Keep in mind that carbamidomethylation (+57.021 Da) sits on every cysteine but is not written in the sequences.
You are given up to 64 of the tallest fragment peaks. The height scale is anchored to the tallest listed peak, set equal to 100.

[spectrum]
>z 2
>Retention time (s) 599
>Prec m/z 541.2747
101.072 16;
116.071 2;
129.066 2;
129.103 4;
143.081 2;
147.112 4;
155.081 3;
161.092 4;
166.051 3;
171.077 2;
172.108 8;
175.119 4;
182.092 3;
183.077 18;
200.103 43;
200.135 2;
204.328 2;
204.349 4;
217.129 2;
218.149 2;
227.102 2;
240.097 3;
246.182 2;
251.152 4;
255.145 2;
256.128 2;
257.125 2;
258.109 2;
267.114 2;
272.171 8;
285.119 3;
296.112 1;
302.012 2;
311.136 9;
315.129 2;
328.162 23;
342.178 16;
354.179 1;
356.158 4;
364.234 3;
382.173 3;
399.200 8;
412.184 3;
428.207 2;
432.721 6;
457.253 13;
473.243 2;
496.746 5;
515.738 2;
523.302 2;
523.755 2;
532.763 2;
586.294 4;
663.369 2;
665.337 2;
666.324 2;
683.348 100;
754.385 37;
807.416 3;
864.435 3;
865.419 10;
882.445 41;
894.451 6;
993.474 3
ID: AQQAPEGQPR [0.99]
Modified residues: none
Calculated mass: 1080.5312 Da
Error: +3.4 ppm
Explained intensity: 82%
Taxon: Homo sapiens
Order taken from the database: A1-Q2, G7-Q8
Identified fragments: 101.072 -> imm. Q | 172.108 -> a2 | 175.119 -> y1 | 182.092 -> b2-H2O | 183.077 -> b2-NH3 | 200.103 -> b2 | 227.102 -> PE internal | 255.145 -> y2-NH3 | 257.125 -> QQ internal | 272.171 -> y2 | 311.136 -> b3-NH3 | 315.129 -> EGQ internal | 328.162 -> b3 | 342.178 -> y6++ | 382.173 -> b4-NH3 | 399.200 -> b4 | 412.184 -> PEGQ internal | 432.721 -> y8-H2O++ | 457.253 -> y4 | 496.746 -> y9-H2O++ | 532.763 -> precursor-NH3++ | 586.294 -> y5 | 665.337 -> y6-H2O | 666.324 -> y6-NH3 | 683.348 -> y6 | 754.385 -> y7 | 864.435 -> y8-H2O | 865.419 -> y8-NH3 | 882.445 -> y8 | 993.474 -> y9-NH3

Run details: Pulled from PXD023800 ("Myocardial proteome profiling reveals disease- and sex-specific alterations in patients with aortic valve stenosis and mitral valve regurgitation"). The specimen is from Homo sapiens. Recorded for this sample: run type: pooled QC; method: Q Exactive HF-X, label-free data-dependent acquisition, unfractionated. The proteins had been digested by trypsin. Fragmentation = HCD.